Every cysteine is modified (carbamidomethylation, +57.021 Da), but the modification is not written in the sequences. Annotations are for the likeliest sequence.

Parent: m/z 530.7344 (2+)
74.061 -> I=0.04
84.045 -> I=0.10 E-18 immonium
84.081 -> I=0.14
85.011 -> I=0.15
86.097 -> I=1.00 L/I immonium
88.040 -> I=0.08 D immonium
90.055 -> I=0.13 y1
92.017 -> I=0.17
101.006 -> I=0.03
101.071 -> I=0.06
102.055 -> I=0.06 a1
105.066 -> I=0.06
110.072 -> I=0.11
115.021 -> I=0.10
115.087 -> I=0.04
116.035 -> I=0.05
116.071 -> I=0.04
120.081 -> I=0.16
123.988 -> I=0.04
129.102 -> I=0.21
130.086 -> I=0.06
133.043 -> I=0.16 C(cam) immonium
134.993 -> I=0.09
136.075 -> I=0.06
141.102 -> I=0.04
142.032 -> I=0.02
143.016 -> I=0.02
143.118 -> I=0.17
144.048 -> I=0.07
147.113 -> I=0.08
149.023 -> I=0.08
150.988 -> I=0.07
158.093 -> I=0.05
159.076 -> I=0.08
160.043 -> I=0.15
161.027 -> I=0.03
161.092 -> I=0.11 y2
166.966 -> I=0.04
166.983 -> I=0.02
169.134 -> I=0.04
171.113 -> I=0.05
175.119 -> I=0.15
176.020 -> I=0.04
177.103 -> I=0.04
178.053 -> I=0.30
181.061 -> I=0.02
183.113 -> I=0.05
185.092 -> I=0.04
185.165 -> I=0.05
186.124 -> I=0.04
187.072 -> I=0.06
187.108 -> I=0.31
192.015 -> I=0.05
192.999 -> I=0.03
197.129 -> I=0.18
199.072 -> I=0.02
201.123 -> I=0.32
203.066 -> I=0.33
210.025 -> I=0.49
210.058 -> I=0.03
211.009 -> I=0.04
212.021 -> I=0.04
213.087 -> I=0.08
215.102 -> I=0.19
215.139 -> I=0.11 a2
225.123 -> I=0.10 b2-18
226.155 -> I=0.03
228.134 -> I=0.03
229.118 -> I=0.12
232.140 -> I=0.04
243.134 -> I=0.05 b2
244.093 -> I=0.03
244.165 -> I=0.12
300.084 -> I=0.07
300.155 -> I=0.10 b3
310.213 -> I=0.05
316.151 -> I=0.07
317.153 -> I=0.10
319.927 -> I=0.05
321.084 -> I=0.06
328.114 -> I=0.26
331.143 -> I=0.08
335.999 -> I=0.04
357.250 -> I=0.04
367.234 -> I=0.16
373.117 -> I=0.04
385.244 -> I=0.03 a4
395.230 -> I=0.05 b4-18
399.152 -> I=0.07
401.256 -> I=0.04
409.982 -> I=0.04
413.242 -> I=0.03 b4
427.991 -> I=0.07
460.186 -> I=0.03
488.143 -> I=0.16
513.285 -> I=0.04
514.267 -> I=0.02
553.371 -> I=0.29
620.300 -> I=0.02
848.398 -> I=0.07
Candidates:
#1 ELGICPDDAA (prob. 0.55)

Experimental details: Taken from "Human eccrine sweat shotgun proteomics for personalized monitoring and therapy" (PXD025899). The analysed material came from Homo sapiens. Sample details: material: eccrine sweat; clinical group: healthy. The protease here was trypsin. The experiment used Q Exactive Plus as its mass spectrometer. Fragment m/z values are singly charged equivalents where a charge could be assigned, and as recorded otherwise.